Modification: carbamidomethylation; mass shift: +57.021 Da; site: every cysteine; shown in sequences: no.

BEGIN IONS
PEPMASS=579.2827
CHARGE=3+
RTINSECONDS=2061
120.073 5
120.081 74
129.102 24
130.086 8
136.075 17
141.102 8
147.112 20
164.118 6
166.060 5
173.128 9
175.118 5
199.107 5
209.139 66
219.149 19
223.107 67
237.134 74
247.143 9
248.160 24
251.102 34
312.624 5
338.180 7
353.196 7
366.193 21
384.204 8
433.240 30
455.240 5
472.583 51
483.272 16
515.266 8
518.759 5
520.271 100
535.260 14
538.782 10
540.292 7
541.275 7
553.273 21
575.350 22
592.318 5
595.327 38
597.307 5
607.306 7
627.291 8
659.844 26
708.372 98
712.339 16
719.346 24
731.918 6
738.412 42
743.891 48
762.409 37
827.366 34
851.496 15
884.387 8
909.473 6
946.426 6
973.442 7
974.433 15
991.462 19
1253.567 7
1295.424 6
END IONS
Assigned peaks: {"y1": 147.112, "y2": 248.160, "y4": 433.240, "y5": 520.271, "y6": 762.409, "y7": 909.473, "y7²⁺": 455.240, "y11": 1253.567, "y11²⁺": 627.291, "b2": 237.134, "b3": 384.204, "b4": 483.272, "b5": 540.292, "b6": 597.307, "b7": 712.339, "b8": 827.366, "b9": 974.433, "y1-H2O": 129.102, "y1-NH3": 130.086, "b3-H2O": 366.193, "a2": 209.139, "internal VF-CO": 219.149, "internal VF": 247.143, "F immonium": 120.081}
ID: HVFVGGDDFK[+114.0429]SGQTK (confident, 99%)
Calculated monoisotopic mass: 1734.8325 Da
Precursor mass error: -3.6 ppm
Source protein: Inositol-3-phosphate synthase 1 (Isyna1, Q9JHU9)
Location: 296-310
Species: Mus musculus
Precursor neutral mass: 1734.826 Da

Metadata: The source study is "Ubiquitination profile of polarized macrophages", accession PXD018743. The sample is from Mus musculus. The sample: material: macrophages; treatment: vehicle (PBS); extract: K-ε-GG ubiquitin remnant peptide enrichment. Cleavage enzyme: trypsin. Spectra from Q Exactive, fragmentation method HCD.